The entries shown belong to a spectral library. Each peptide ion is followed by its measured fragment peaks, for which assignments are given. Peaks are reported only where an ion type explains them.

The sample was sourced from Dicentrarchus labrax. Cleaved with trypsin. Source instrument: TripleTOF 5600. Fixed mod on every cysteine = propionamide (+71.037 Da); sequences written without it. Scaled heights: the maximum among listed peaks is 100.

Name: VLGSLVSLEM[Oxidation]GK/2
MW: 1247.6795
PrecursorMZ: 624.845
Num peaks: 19
129.10 13 y1-18
185.16 50 a2
213.16 42 b2
240.13 11 int(LGS-18)
258.15 8 int(LGS)
351.17 18 y3
357.21 22 b4
470.30 11 b5
480.20 18 y4
569.37 14 b6
593.30 20 y5
615.84 11 precursor-18^2
680.34 89 y6
715.40 26 y7-64
761.37 8 y7-18
779.40 66 y7
892.47 13 y8
979.49 8 y9
1036.54 100 y10
How sure: 99%